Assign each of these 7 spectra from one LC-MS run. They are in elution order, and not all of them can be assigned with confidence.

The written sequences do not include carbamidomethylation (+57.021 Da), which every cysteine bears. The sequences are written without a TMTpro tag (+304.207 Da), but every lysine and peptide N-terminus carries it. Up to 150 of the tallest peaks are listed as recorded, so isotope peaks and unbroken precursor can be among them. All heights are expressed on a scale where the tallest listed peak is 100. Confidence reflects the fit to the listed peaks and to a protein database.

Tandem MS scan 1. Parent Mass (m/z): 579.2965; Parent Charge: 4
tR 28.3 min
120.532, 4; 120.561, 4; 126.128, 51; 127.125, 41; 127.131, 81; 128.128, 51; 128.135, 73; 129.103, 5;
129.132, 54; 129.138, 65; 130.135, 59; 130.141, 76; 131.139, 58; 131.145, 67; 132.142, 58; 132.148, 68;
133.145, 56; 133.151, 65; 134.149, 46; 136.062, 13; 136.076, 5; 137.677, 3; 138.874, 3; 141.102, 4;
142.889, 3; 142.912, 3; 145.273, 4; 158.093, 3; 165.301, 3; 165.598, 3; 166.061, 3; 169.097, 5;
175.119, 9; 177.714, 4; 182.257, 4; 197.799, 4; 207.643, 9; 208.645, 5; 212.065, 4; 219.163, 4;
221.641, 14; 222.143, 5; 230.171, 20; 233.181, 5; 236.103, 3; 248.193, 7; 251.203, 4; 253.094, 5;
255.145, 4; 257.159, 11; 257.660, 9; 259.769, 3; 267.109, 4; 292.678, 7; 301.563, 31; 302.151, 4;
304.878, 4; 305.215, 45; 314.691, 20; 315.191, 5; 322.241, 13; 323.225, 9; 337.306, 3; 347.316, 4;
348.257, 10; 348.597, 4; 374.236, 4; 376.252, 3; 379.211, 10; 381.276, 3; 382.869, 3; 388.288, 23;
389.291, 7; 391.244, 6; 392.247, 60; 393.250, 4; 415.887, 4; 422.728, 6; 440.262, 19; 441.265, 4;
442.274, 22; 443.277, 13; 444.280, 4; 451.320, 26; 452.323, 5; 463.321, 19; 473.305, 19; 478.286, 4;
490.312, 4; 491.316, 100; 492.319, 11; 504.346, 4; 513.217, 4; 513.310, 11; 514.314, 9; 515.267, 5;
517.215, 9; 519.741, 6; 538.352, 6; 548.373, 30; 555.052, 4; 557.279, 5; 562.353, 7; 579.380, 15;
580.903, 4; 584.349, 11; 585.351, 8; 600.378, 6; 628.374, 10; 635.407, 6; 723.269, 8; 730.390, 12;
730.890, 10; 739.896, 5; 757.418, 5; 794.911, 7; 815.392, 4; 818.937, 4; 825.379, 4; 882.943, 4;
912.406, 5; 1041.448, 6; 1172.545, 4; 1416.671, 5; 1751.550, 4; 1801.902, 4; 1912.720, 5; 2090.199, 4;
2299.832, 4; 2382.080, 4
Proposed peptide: SVHESGQNHRYS(+79.97)PK
Match probability: 90%
Not ruled out: SVHES(+79.97)GQNHRYSPK, 5%
The doubt is over which residue is modified.
Modifications: phosphorylation on S12
Formula: C84[13C]14H155N26[15N]4O32P
Precursor error: +2.4 ppm
Source protein: Neurabin-1 (Ppp1r9a, H3BJD6)
Labelled peaks for the leading candidate:
y1	451.320
y2	548.373
b1	392.247
b2	491.316
b3	628.374
b3++	314.691
b4	757.418
b4++	379.211
b5++	422.728
b7++	515.267
y10-H3PO4++	730.390
y11-H3PO4++	794.911
b2-H2O	473.305
a2	463.321
a3	600.378
immonium Y	136.076
cleaved tag	305.215
reporter ion	126.128
reporter ion	127.125
reporter ion	127.131
reporter ion	128.128
reporter ion	128.135
reporter ion	129.132
reporter ion	129.138
reporter ion	130.135
reporter ion	130.141
reporter ion	131.139
reporter ion	131.145
reporter ion	132.142
reporter ion	132.148
reporter ion	133.145
reporter ion	133.151
reporter ion	134.149
b3++ iso1	315.191
b1 iso1	393.250
y1 iso1	452.323
b2 iso1	492.319
y10-H3PO4++ iso1	730.890

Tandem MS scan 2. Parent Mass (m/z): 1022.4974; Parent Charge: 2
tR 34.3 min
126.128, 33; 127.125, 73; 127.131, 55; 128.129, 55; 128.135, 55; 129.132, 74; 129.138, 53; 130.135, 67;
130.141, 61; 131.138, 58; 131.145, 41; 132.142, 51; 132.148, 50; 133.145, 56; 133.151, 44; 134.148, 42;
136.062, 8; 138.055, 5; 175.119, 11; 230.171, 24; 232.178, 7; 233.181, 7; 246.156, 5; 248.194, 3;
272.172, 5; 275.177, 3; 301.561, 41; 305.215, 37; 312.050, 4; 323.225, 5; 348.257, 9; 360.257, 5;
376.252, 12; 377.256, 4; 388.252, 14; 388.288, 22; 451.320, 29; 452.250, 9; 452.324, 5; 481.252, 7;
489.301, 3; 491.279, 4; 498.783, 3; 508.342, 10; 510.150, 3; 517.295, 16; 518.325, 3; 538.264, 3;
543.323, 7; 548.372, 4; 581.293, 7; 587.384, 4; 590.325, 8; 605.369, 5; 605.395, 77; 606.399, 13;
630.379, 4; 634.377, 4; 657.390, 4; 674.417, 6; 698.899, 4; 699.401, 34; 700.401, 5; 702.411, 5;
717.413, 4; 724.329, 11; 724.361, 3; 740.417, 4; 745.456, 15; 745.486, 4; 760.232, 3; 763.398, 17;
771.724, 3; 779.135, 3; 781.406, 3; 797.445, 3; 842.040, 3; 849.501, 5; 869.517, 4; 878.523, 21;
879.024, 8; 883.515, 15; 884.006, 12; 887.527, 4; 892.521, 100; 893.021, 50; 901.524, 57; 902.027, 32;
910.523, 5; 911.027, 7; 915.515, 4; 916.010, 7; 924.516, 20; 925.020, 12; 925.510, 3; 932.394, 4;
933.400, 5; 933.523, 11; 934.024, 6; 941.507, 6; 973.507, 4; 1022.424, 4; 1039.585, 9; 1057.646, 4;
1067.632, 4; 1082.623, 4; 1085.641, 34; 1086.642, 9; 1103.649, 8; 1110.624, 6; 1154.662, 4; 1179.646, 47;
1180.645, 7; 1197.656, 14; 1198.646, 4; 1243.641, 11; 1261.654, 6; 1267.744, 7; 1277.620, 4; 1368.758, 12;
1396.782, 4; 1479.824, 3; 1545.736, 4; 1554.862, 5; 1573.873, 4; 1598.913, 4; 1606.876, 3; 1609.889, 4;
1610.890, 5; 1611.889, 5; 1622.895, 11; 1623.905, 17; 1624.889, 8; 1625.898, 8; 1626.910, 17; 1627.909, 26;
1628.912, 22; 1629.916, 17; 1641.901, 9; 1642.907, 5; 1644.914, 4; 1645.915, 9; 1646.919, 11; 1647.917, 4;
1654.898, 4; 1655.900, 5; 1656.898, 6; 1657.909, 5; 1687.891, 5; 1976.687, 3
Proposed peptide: M(+15.99)ELS(+79.97)PSRAS(+79.97)PGK
Match probability: 95%
Modifications: oxidation on M1, phosphorylation on S4 and phosphorylation on S9
Formula: C68[13C]14H142N18[15N]4O31P2S
Precursor error: +2.2 ppm
Source protein: Palmdelphin (Palmd, Q9JHU2)
Labelled peaks:
y1	451.320
y2	508.342
y3	605.395
b1	452.250
b2	581.293
y3-H2O	587.384
y4-H3PO4	674.417
y5-H3PO4	745.456
y8-H3PO4	1085.641
y8-H3PO4++	543.323
b2-CH4SO	517.295
b3-CH4SO	630.379
b4-H3PO4	763.398
prec-H3PO4++	973.507
cleaved tag	305.215
reporter ion	126.128
reporter ion	127.125
reporter ion	127.131
reporter ion	128.129
reporter ion	128.135
reporter ion	129.132
reporter ion	129.138
reporter ion	130.135
reporter ion	130.141
reporter ion	131.138
reporter ion	131.145
reporter ion	132.142
reporter ion	132.148
reporter ion	133.145
reporter ion	133.151
reporter ion	134.148
y1 iso1	452.324
y3 iso1	606.399
y8-H3PO4 iso1	1086.642

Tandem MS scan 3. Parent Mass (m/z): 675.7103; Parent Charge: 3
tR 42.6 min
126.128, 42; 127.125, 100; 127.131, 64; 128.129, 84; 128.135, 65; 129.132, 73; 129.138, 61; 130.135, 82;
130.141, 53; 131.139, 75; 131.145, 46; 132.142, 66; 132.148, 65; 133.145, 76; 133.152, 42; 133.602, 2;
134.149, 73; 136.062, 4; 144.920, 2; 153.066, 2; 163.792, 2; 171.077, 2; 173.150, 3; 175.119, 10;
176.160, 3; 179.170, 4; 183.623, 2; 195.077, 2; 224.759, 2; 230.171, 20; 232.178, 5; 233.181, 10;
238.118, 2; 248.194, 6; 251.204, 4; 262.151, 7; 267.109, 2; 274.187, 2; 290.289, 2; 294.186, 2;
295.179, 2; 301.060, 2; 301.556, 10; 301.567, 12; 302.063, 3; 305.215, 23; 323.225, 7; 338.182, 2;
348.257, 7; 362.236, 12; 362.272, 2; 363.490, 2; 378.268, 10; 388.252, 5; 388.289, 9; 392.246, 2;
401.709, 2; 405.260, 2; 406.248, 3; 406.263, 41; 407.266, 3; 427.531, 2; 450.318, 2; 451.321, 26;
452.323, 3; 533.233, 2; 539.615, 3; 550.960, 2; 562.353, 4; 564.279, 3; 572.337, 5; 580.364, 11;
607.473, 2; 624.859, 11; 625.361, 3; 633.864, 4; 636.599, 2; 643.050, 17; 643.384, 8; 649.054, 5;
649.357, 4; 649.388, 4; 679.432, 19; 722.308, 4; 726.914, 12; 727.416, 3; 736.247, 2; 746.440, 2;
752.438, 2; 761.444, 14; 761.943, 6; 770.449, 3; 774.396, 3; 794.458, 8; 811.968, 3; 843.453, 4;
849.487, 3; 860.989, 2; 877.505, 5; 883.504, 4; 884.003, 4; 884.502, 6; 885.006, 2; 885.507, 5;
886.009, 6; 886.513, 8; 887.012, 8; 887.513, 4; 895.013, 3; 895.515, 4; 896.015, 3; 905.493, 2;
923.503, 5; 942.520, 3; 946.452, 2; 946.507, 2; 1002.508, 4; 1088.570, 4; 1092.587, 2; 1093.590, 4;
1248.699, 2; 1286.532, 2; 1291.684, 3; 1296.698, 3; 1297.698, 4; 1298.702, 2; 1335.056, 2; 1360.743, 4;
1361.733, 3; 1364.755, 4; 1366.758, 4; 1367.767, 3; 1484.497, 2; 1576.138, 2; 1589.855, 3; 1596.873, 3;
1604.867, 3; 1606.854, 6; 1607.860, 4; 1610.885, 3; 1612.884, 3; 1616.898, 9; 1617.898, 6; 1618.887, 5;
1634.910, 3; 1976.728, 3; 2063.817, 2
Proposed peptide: TPS(+79.97)KEDVEK
Match probability: 98%
Modifications: phosphorylation on S3
Formula: C67[13C]21H149N14[15N]6O30P
Precursor error: +3.8 ppm
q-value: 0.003
Source protein: R3H domain-containing protein 2 (R3hdm2, Q80TM6)
Labelled peaks:
y1	451.321
y2	580.364
y3	679.432
y4	794.458
y5	923.503
b1	406.263
y2-H2O	562.353
y5-H2O	905.493
y8-H3PO4++	761.444
b3-H3PO4	572.337
b6-H3PO4	1248.699
b6-H3PO4++	624.859
a1	378.268
prec-H3PO4+++	643.050
cleaved tag	305.215
reporter ion	126.128
reporter ion	127.125
reporter ion	127.131
reporter ion	128.129
reporter ion	128.135
reporter ion	129.132
reporter ion	129.138
reporter ion	130.135
reporter ion	130.141
reporter ion	131.139
reporter ion	131.145
reporter ion	132.142
reporter ion	132.148
reporter ion	133.145
reporter ion	133.152
reporter ion	134.149
b1 iso1	407.266
y1 iso1	452.323
b6-H3PO4++ iso1	625.361
prec-H3PO4+++ iso1	643.384
y8-H3PO4++ iso1	761.943

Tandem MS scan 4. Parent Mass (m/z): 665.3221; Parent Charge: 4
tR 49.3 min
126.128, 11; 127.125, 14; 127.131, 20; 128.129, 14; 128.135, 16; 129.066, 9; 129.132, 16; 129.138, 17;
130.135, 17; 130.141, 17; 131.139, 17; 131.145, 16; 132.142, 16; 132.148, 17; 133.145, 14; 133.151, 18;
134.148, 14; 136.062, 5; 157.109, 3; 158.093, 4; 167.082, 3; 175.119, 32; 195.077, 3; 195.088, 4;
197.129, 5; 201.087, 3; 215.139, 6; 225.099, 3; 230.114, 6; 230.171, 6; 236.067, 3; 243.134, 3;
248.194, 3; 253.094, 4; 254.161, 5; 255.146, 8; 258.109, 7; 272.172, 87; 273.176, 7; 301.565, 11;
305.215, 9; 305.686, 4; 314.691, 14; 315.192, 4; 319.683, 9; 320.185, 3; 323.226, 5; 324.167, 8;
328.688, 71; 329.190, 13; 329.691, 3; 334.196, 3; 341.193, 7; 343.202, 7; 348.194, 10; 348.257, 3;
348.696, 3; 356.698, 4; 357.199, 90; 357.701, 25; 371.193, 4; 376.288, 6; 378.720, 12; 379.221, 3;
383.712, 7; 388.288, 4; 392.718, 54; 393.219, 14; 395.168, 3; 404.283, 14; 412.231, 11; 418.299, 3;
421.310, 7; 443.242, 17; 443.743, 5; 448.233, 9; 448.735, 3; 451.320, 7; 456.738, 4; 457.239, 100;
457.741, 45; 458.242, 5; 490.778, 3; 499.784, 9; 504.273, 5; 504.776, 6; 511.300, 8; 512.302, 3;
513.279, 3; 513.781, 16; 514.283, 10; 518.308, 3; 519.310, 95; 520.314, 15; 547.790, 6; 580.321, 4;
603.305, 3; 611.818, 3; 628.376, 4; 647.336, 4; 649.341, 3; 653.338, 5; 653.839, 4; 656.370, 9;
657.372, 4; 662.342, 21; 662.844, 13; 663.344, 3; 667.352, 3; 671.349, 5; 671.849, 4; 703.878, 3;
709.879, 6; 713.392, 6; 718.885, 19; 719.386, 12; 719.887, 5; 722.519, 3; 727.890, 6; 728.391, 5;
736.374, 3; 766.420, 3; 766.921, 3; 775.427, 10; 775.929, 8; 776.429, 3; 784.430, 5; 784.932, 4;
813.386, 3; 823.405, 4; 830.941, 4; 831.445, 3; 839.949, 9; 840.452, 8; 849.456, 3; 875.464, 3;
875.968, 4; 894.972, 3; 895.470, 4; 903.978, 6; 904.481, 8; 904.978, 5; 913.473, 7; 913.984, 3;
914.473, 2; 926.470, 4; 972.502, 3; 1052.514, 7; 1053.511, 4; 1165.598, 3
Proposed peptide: VDHGAEIITQS(+79.97)PSRSSVAS(+79.97)PR
Match probability: 65%
Not ruled out: VDHGAEIIT(+79.97)QSPSRSSVAS(+79.97)PR, 15%; VDHGAEIITQSPSRSS(+79.97)VAS(+79.97)PR, 10%; VDHGAEIITQSPSRS(+79.97)SVAS(+79.97)PR, 5%
The doubt is over which residue is modified.
Source protein: Microtubule-associated protein 2 (Map2, P20357)
Labelled peaks for the leading candidate:
y1	175.119
y2	272.172
b1	404.283
b2	519.310
b3	656.370
b3++	328.688
b4	713.392
b4++	357.199
b5	784.430
b5++	392.718
b6	913.473
b6++	457.239
b7++	513.781
y1-H2O	157.109
y1-NH3	158.093
y2-H2O	254.161
y2-NH3	255.146
y3-H3PO4	341.193
y4-H3PO4	412.231
y5-H3PO4	511.300
y10-H3PO4++	513.279
b3-H2O++	319.683
b4-H2O++	348.194
b5-H2O	766.420
b5-H2O++	383.712
b6-H2O++	448.233
b7-H2O++	504.776
a1	376.288
a3	628.376
internal GA	129.066
internal HG	195.088
internal IT-H2O	197.129
internal AE	201.087
internal IT	215.139
internal DH-CO	225.099
internal TQ	230.114
internal EI	243.134
internal DH	253.094
internal GAE	258.109
internal GAEI	371.193
internal HGAE	395.168
cleaved tag	305.215
reporter ion	126.128
reporter ion	127.125
reporter ion	127.131
reporter ion	128.129
reporter ion	128.135
reporter ion	129.132
reporter ion	129.138
reporter ion	130.135
reporter ion	130.141
reporter ion	131.139
reporter ion	131.145
reporter ion	132.142
reporter ion	132.148
reporter ion	133.145
reporter ion	133.151
reporter ion	134.148
y2 iso1	273.176
b3-H2O++ iso1	320.185
b3++ iso1	329.190
b3++ iso2	329.691
b4-H2O++ iso1	348.696
b4++ iso1	357.701
b5++ iso1	393.219
b6-H2O++ iso1	448.735
b6++ iso1	457.741
b6++ iso2	458.242
y5-H3PO4 iso1	512.302
b7++ iso1	514.283
b2 iso1	520.314
b3 iso1	657.372
b6 iso1	914.473

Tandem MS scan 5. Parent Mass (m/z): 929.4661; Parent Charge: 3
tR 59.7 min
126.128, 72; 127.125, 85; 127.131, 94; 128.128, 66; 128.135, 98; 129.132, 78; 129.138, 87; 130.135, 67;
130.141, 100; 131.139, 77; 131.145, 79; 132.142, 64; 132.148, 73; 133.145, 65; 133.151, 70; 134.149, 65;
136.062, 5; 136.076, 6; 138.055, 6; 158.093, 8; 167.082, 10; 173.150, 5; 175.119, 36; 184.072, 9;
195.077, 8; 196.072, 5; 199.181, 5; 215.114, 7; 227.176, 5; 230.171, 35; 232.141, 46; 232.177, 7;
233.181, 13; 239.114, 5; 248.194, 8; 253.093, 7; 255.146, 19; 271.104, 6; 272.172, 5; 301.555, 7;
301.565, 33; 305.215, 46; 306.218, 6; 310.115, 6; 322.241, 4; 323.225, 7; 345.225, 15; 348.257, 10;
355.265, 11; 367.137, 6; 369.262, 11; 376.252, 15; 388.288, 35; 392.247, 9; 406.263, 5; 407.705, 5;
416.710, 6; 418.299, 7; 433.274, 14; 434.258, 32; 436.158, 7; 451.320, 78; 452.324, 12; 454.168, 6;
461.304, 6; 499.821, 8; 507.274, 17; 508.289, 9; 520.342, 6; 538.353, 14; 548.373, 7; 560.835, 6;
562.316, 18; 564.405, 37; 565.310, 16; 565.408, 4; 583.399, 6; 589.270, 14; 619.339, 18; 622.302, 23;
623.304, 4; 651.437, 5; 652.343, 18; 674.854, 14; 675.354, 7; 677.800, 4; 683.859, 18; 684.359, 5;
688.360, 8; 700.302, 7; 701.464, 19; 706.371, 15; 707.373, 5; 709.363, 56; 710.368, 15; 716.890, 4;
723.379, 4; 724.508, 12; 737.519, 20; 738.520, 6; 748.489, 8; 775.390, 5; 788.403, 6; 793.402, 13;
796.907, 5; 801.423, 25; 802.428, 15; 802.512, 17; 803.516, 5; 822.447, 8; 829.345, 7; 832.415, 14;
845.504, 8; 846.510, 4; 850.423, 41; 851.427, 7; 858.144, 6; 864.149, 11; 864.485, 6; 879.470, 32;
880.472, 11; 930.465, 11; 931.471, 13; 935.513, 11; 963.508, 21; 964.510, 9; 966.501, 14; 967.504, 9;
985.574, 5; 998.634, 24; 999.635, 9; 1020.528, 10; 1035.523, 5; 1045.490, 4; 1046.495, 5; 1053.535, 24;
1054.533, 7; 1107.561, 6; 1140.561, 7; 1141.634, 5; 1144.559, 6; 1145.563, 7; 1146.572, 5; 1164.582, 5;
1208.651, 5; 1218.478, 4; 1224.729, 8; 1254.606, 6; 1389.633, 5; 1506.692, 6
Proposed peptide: SDDS(+79.97)KSSS(+79.97)PEPVTHLK
Match probability: 30%
Not ruled out: SDDSKSS(+79.97)S(+79.97)PEPVTHLK, 25%; SDDS(+79.97)KSS(+79.97)SPEPVTHLK, 15%; SDDSKS(+79.97)SS(+79.97)PEPVTHLK, 10%
The doubt is over which residue is modified.
Labelled peaks for the leading candidate:
y1	451.320
y2	564.405
y3	701.464
y4	802.512
y6	998.634
y6++	499.821
y8	1224.729
y14++	1140.561
b1	392.247
b2	507.274
b3	622.302
b5-H3PO4++	562.316
cleaved tag	305.215
reporter ion	126.128
reporter ion	127.125
reporter ion	127.131
reporter ion	128.128
reporter ion	128.135
reporter ion	129.132
reporter ion	129.138
reporter ion	130.135
reporter ion	130.141
reporter ion	131.139
reporter ion	131.145
reporter ion	132.142
reporter ion	132.148
reporter ion	133.145
reporter ion	133.151
reporter ion	134.149
cleaved tag iso1	306.218
y1 iso1	452.324
y2 iso1	565.408
b3 iso1	623.304
y4 iso1	803.516
y6 iso1	999.635

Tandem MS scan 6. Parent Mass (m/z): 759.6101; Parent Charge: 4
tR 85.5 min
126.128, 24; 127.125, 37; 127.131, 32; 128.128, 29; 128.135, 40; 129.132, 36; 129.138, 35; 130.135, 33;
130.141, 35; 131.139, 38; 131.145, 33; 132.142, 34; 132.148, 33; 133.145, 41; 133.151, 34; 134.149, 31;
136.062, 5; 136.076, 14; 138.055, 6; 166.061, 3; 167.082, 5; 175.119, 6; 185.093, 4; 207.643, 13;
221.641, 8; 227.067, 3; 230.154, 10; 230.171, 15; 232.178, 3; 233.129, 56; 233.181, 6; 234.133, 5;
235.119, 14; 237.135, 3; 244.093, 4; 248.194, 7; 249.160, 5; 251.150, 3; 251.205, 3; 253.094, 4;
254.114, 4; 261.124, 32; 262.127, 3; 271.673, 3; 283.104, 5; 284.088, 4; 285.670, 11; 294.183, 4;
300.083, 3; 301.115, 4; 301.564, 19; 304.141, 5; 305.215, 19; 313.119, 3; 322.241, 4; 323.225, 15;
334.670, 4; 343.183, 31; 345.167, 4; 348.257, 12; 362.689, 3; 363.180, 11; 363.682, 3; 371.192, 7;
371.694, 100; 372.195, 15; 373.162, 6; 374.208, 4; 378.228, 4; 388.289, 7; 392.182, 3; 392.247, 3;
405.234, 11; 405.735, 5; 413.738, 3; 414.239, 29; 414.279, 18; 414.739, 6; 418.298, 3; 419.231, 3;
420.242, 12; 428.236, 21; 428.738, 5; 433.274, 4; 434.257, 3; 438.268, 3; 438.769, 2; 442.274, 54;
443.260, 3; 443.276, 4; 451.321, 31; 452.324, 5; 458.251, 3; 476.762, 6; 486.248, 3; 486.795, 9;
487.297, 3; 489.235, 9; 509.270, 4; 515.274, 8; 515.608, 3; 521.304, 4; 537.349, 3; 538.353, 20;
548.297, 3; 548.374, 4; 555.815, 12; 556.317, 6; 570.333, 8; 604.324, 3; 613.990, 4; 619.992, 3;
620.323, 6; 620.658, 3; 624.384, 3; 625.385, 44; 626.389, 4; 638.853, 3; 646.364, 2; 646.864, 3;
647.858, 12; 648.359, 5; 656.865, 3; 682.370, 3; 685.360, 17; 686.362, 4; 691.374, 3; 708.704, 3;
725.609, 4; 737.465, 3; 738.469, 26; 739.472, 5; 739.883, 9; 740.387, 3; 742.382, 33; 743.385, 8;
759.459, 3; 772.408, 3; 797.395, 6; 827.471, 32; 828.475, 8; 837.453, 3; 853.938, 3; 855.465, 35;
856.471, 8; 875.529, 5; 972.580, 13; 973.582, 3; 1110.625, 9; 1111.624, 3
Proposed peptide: HQDGLPYIDDS(+79.97)PSSS(+79.97)PHLSSK
Match probability: 55%
Not ruled out: HQDGLPY(+79.97)IDDSPSSS(+79.97)PHLSSK, 15%; HQDGLPYIDDSPSS(+79.97)S(+79.97)PHLSSK, 10%; HQDGLPYIDDSPS(+79.97)SS(+79.97)PHLSSK, 5%
The doubt is over which residue is modified.
Source protein: Breakpoint cluster region protein (Bcr, Q6PAJ1)
Labelled peaks for the leading candidate:
y1	451.321
y2	538.353
y3	625.385
y4	738.469
y5	875.529
y5++	438.268
y6	972.580
y6++	486.795
b1	442.274
b1++	221.641
b2	570.333
b2++	285.670
b3	685.360
b3++	343.183
b4	742.382
b4++	371.694
b5	855.465
b5++	428.236
b6++	476.762
y7-H3PO4++	521.304
y10-H3PO4++	656.865
b3-NH3++	334.670
b4-H2O++	362.689
b4-NH3++	363.180
b5-H2O	837.453
b5-H2O++	419.231
a1	414.279
a5	827.471
internal PS-H2O	167.082
internal PS	185.093
internal PY-CO	233.129
internal PH	235.119
internal QD	244.093
internal HL	251.150
internal PY	261.124
internal QDG	301.115
internal LPY	374.208
internal YID	392.182
internal PYID	489.235
immonium Y	136.076
cleaved tag	305.215
reporter ion	126.128
reporter ion	127.125
reporter ion	127.131
reporter ion	128.128
reporter ion	128.135
reporter ion	129.132
reporter ion	129.138
reporter ion	130.135
reporter ion	130.141
reporter ion	131.139
reporter ion	131.145
reporter ion	132.142
reporter ion	132.148
reporter ion	133.145
reporter ion	133.151
reporter ion	134.149
internal PY-CO iso1	234.133
internal PY iso1	262.127
b4-NH3++ iso1	363.682
b4++ iso1	372.195
b5++ iso1	428.738
y5++ iso1	438.769
b1 iso1	443.276
y1 iso1	452.324
y6++ iso1	487.297
y3 iso1	626.389
b3 iso1	686.362
y4 iso1	739.472
b4 iso1	743.385
a5 iso1	828.475
b5 iso1	856.471
y6 iso1	973.582

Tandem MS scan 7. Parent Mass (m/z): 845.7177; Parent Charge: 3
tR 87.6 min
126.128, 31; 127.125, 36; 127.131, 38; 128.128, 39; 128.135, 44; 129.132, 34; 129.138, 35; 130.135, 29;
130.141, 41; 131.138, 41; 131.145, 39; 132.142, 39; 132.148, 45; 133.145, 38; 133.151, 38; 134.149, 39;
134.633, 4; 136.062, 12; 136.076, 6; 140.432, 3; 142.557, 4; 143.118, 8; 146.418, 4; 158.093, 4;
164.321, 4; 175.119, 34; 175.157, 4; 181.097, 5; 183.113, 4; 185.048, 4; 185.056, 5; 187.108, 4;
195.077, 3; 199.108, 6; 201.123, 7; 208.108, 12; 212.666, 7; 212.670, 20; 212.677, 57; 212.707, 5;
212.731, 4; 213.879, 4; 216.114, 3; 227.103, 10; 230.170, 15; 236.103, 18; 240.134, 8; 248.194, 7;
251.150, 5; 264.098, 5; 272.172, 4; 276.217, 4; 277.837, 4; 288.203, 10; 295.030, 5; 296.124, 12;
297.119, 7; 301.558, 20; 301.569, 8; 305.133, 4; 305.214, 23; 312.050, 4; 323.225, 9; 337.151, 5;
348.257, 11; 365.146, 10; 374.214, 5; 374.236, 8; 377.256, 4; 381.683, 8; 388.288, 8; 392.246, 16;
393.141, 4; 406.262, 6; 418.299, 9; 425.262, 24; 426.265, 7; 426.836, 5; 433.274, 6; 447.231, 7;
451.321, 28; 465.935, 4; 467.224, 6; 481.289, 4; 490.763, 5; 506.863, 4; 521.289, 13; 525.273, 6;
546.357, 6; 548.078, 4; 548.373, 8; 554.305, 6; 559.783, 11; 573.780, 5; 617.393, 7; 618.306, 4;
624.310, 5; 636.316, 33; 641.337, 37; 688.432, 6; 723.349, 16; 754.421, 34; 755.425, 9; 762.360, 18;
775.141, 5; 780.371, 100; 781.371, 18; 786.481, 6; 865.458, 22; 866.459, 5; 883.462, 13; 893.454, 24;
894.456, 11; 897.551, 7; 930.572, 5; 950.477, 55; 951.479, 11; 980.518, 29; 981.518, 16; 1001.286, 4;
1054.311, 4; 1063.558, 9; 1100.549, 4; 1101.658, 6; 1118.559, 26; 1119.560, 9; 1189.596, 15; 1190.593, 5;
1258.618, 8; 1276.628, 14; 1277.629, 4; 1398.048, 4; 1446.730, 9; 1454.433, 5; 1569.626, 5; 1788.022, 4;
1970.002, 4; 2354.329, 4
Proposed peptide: SEDSGIGLSAS(+79.97)S(+79.97)PELSEHLR
Match probability: 60%
Not ruled out: SEDSGIGLS(+79.97)ASS(+79.97)PELSEHLR, 35%
The doubt is over which residue is modified.
Source protein: Protein DOP1B (Dop1b, Q3UHQ6)
Labelled peaks for the leading candidate:
y1	175.119
y2	288.203
y3	425.262
y4	554.305
y5	641.337
y6	754.421
y7	883.462
y8	980.518
y8++	490.763
b1	392.246
b2	521.289
b3	636.316
b4	723.349
b5	780.371
b6	893.454
b7	950.477
b8	1063.558
y1-NH3	158.093
y5-NH3	624.310
y7-H2O	865.458
y9-H3PO4++	525.273
b3-H2O	618.306
b5-H2O	762.360
internal LS-H2O	183.113
internal PE-CO	199.108
internal LS	201.123
internal PE	227.103
internal HL	251.150
internal LSEH	467.224
cleaved tag	305.214
reporter ion	126.128
reporter ion	127.125
reporter ion	127.131
reporter ion	128.128
reporter ion	128.135
reporter ion	129.132
reporter ion	129.138
reporter ion	130.135
reporter ion	130.141
reporter ion	131.138
reporter ion	131.145
reporter ion	132.142
reporter ion	132.148
reporter ion	133.145
reporter ion	133.151
reporter ion	134.149
y3 iso1	426.265
y6 iso1	755.425
b5 iso1	781.371
y7-H2O iso1	866.459
b6 iso1	894.456
b7 iso1	951.479
y8 iso1	981.518

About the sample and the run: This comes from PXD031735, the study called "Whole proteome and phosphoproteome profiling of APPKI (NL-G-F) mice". Organism(s): Mus musculus. Experimental condition: material: brain. Protease for the digest: trypsin. The instrument in this experiment was Q Exactive HF; ions were fragmented by HCD.